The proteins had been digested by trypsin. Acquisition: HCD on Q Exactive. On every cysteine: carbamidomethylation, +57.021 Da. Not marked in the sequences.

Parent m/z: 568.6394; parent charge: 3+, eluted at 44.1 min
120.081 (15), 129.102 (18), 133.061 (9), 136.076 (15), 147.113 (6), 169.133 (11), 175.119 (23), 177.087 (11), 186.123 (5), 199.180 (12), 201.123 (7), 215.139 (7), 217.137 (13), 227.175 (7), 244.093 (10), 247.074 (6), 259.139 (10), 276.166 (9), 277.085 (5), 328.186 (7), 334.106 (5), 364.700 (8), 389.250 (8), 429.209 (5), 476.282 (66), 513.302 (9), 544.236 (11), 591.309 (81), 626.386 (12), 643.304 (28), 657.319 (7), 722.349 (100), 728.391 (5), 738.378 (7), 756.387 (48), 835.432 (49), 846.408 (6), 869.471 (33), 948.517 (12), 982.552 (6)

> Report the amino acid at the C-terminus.
R, that is, arginine.

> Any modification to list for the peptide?
Modifications to report: none.

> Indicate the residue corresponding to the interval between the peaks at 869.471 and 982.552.
Gap: 113.081 | Match: leucine or isoleucine (L/I) | Residue mass: 113.084

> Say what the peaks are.
y1 (175.12); y2 (276.17); y3 (389.25); y4 (476.28); y5 (591.31); y6 (722.35); y7 (835.43); y8 (948.52); b2 (244.09); b4 (429.21); b5 (544.24); b6 (643.30); b7 (756.39); b8 (869.47); b9 (982.55); y2-NH3 (259.14); y3-H2O++ (186.12); b7-H2O (738.38); a7 (728.39); internal LL-CO (199.18); internal SL (201.12); internal LT (215.14); internal LL (227.18); internal MD (247.07); internal DVL (328.19); internal MDS (334.11)

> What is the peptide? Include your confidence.
- DQGKDVLLLMDSLTR: 0.99

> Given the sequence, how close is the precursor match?
Using the theoretical m/z of 568.6381, one obtains an error of +2.3 ppm.

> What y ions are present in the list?
y1, y2, y3, y4, y5, y6, y7 and y8.